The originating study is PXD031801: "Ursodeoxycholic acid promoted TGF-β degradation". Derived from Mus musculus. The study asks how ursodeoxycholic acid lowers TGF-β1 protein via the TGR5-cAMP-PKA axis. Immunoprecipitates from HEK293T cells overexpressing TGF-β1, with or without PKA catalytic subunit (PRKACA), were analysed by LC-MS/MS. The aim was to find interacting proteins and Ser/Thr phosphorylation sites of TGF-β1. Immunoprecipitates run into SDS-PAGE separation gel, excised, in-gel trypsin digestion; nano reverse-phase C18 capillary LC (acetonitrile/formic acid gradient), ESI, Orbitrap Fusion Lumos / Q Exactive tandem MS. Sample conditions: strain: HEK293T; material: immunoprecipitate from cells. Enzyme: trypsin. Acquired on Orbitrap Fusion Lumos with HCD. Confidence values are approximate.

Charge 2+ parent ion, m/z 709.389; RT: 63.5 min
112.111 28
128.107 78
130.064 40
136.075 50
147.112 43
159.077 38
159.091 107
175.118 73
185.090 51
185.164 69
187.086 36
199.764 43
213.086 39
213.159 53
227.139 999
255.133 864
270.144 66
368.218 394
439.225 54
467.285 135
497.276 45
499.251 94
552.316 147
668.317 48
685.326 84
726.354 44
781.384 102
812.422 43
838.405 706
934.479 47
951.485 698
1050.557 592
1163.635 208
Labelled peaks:
175.118 y1 +R
439.225 y3 +TY
552.316 y4 +I
781.384 y6 +ND
838.405 y7 +G
951.485 y8 +I
1050.557 y9 +V
1163.635 y10 +I
255.133 b2 +[Delta:H(2)C(2)]-DI
368.218 b3 +I
467.285 b4 +V
227.139 a2
185.164 internal IV-CO
213.159 internal IV
136.075 imm(Y)
ID: [Delta:H(2)C(2)]-DIIVIGNDITYR (fairly high, 85%)
Theoretical neutral mass: 1416.7613 Da | Cleavages seen: 8 of 11 | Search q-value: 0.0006 | Organism: Mus musculus | Observed mass: 1416.763 Da | Stretches of unproven order: D1-I2, N7-D8, T10-Y11